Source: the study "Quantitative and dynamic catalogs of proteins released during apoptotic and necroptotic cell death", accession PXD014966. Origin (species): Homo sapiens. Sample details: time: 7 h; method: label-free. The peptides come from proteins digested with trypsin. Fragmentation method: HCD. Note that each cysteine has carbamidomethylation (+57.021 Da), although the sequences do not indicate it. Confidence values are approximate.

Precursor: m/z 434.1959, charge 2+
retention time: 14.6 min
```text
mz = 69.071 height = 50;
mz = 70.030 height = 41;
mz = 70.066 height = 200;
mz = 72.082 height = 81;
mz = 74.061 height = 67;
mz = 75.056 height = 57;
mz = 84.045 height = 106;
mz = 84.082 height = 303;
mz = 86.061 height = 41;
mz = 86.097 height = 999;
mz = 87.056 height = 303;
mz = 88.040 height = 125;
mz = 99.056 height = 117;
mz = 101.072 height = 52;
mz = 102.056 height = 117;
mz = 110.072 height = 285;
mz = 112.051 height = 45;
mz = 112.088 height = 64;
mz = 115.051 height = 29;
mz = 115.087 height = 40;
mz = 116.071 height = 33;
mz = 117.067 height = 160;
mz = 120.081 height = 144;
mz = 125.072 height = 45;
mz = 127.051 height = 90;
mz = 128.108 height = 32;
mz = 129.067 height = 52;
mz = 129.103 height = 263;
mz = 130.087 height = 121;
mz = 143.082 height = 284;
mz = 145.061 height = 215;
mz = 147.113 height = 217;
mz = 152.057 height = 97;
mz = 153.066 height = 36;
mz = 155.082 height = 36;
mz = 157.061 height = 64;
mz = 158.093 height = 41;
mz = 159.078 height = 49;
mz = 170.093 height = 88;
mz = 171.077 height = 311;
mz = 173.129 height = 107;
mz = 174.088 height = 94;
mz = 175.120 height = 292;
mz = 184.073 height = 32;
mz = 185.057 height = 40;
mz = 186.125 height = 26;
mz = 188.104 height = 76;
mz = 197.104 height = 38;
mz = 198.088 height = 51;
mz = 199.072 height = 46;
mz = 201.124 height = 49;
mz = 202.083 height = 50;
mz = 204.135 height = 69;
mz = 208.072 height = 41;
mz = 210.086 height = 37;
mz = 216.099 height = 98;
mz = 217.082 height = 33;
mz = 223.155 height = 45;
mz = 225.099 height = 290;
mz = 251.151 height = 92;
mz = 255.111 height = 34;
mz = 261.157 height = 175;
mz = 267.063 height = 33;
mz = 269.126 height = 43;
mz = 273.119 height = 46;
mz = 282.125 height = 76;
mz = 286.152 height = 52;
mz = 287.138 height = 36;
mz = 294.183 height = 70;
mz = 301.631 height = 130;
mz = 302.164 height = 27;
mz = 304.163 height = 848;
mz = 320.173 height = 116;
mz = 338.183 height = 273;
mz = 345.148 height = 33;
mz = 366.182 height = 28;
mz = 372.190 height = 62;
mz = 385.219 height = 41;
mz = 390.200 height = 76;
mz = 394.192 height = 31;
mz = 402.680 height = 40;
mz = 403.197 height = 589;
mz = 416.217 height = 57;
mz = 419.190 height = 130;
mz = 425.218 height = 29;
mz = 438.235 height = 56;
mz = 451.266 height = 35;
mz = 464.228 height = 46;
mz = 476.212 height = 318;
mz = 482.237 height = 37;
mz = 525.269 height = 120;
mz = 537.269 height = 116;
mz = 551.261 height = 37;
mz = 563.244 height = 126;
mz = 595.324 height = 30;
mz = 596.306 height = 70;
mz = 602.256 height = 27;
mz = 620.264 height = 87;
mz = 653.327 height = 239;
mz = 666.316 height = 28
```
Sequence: NSEFEGGK
Assignment confidence: 0.90
Also possible: none close
Calculated mass: 866.3770 Da; Share of listed intensity explained: 20%; Bonds covered: 6 of 7; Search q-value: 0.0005; Protein's organism: Homo sapiens; Neutral mass: 866.377 Da; Residues whose order the peaks leave open: N1-S2
Fragment ions:
imm(E-18)	84.045
imm(K-17)	84.082
a1	87.056
imm(E)	102.056
imm(F)	120.081
y1-18	129.103
y1-17	130.087
y1	147.113
a2	174.088
b2-18	184.073
b2-17	185.057
y2-18	186.125
b2	202.083
y2	204.135
y3	261.157
y4-18	372.190
y4	390.200
y5	537.269
y6	666.316
Another precursor seems to contribute: ISHLSGSGSGDER, charge 3, m/z 434.54; its peaks: y1 175.120, b2 201.124, y2 304.163, b3 338.183, y3 419.190, b4 451.266, y4 476.212, y5 563.244, b6 595.324, y6 620.264